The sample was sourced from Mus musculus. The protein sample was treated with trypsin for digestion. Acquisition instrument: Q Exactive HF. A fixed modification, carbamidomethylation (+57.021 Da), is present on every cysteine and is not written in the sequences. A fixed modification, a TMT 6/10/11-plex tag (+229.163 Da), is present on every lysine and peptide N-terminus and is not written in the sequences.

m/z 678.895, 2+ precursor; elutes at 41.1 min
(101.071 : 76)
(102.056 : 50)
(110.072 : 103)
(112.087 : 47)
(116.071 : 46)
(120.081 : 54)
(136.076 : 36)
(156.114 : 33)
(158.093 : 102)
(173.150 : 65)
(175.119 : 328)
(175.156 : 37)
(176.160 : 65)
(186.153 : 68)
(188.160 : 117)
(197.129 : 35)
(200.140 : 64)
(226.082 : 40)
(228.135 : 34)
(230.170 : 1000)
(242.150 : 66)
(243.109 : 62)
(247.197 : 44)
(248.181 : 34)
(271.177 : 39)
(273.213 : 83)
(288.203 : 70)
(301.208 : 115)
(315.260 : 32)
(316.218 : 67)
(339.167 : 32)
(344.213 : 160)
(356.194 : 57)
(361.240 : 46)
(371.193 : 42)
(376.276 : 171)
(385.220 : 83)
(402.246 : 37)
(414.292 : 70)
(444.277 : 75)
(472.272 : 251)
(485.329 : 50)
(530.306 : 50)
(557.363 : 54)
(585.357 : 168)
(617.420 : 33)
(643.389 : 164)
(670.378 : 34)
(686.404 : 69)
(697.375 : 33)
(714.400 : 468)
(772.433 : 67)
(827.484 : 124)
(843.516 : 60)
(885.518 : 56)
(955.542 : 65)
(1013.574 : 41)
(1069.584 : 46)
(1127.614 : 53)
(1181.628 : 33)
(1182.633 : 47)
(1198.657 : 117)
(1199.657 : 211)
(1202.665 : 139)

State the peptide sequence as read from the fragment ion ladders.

Precursor (2+) at m/z 678.895: neutral mass 1355.775 Da.

The y ladder begins at 19.018 (water plus a proton) and is read from the C-terminus:
y1 175.119: +156.101 = R
y2 288.203: +113.084 = L/I
y3 402.246: +114.043 = N
y4 530.306: +128.060 = Q
y5 643.389: +113.083 = L/I
y6 772.433: +129.044 = E
y7 885.518: +113.085 = L/I
y8 1013.574: +128.056 = Q
Intact peptide (MH+) less the final y ion: 343.21 = N with the terminal +229.16

Reading from the N-terminal end, the b series starts at a proton (1.007):
b1 344.213: +343.206 = N with the terminal +229.16
b2 472.272: +128.059 = Q
b3 585.357: +113.085 = L/I
b4 714.400: +129.043 = E
b5 827.484: +113.084 = L/I
b6 955.542: +128.058 = Q
b7 1069.584: +114.042 = N
Remainder from the last b ion to MH+ minus water: 269.19 = possibly L/I + R (order not shown)

Matched peptide: NQLEIQNLR. Calculated mass: 1355.772 Da. The steps do not tell L from I, so the letters chosen there are not shown by the ladders.

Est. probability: 99%
Annotation:
m/z 230.170: intact tag
m/z 714.400: b4
m/z 175.119: y1
m/z 472.272: b2
m/z 585.357: b3
m/z 643.389: y5
m/z 344.213: b1
m/z 827.484: b5
m/z 158.093: y1-NH3
m/z 385.220: y3-NH3
m/z 101.071: immonium Q
m/z 444.277: a2
m/z 288.203: y2
m/z 686.404: a4
m/z 772.433: y6
m/z 316.218: a1
m/z 242.150: internal QL
m/z 955.542: b6
m/z 200.140: internal NL-CO
m/z 243.109: internal QN
m/z 356.194: internal IQN
m/z 885.518: y7
m/z 557.363: a3
m/z 102.056: immonium E
m/z 530.306: y4
m/z 112.087: immonium R-NH3
m/z 1069.584: b7
m/z 371.193: internal QLE
m/z 1013.574: y8
m/z 271.177: y2-NH3
m/z 402.246: y3
m/z 670.378: parent-NH3^2+
m/z 228.135: internal NL
m/z 697.375: b4-NH3